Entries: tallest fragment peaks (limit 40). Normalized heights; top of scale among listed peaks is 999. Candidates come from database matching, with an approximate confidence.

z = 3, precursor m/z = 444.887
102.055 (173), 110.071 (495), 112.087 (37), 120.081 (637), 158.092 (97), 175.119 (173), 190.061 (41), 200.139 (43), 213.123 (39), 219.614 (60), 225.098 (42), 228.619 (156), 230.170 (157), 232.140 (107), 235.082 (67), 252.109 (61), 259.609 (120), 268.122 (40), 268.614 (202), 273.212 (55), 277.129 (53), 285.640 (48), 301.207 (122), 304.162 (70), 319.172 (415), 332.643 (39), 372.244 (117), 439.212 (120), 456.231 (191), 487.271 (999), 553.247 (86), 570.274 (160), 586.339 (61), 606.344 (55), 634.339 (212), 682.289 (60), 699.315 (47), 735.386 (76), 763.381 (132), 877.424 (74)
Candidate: (tmt)-AAN(deam)FENHSGR [confident]
Molecular formula: C53[13C]4H86N17[15N]O19
Monoisotopic mass: 1331.6421 Da
Explained intensity: 88%
Bonds covered: 9 of 9
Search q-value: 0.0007
From protein: Vinculin (Vcl, P85972)
Position in protein: 630-639
Protein's organism: Rattus norvegicus
Order not shown by the fragments: none
Ions assigned:
102.055	E immonium
110.071	H immonium
112.087	R-17 immonium
120.081	F immonium
158.092	y1-17
175.119	y1
219.614	y4-18^2
225.098	int HS
228.619	y4^2
230.170	whole tag
232.140	y2
252.109	int NH
273.212	a1
277.129	y5-17^2
285.640	y5^2
301.207	b1
319.172	y3
372.244	b2
439.212	p-17^3
456.231	y4
487.271	b3
553.247	y5-17
570.274	y5
606.344	a4
634.339	b4
682.289	y6-17
699.315	y6
735.386	a5
763.381	b5
877.424	b6

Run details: Sampled organism(s): Rattus norvegicus. Cleaved with trypsin. Spectra were acquired by HCD fragmentation; the instrument was Q Exactive.